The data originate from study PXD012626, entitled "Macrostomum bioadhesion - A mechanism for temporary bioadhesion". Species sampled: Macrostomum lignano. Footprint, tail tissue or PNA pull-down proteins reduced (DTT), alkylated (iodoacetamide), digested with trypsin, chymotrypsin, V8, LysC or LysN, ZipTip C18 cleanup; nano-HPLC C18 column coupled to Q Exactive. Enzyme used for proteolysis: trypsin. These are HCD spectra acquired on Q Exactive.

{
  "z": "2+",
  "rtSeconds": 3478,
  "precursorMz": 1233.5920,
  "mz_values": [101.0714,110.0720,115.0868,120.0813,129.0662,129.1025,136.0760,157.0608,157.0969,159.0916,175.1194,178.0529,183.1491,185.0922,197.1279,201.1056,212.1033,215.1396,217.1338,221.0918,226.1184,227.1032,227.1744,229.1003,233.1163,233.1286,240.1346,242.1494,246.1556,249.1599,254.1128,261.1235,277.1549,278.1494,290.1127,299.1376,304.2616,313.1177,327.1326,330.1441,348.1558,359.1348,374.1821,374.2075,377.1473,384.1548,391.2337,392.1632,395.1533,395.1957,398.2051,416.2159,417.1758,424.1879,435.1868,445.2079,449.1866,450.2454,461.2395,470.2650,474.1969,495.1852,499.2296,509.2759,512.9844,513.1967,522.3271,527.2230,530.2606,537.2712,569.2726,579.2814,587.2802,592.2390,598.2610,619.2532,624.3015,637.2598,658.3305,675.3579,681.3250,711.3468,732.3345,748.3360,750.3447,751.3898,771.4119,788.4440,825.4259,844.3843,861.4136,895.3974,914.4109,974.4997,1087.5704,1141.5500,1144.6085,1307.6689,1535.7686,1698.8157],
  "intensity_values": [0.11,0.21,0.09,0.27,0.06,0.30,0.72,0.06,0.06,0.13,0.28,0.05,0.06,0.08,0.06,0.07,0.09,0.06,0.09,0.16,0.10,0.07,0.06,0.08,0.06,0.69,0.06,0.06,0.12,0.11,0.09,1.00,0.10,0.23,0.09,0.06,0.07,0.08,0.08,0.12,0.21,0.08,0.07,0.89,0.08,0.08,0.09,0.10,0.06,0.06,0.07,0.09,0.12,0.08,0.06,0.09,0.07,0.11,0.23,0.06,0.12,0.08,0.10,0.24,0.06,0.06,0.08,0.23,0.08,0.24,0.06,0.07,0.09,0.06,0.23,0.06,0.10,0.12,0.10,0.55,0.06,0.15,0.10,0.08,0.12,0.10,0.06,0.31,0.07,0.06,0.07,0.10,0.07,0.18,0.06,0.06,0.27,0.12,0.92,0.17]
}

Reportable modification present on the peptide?
None to report.

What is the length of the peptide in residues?
Number of residues: 22.

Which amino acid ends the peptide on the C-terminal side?
R = arginine.

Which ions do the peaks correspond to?
* 1535.7686 = y(14)
* 374.2075 = PYL internal
* 136.0760 = immonium Y
* 675.3579 = y(6)
* 788.4440 = y(7)
* 175.1194 = y(1)
* 1144.6085 = y(11)
* 120.0813 = immonium F
* 537.2712 = PYLY internal
* 461.2395 = SPYL internal
* 348.1558 = SPY internal
* 974.4997 = y(9)
* 1698.8157 = y(15)
* 221.0918 = b(2)
* 711.3468 = y(13)-NH3²⁺
* 330.1441 = SPY-H2O internal
* 1307.6689 = y(12)
* 474.1969 = b(5)-H2O
* 750.3447 = b(7)-H2O
* 637.2598 = b(6)-H2O
* 246.1556 = y(2)
* 101.0714 = immonium Q
* 450.2454 = y(4)
* 392.1632 = YPM internal
* 658.3305 = y(6)-NH3
* 290.1127 = b(3)-H2O
* 377.1473 = b(4)-H2O
* 449.1866 = PMYG internal
* 395.1533 = b(4)
* 771.4119 = y(7)-NH3
* 1087.5704 = y(10)
* 435.1868 = SSPY internal

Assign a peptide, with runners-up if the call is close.
YGSSPYLYPMYGLGELPQGFAR, 99%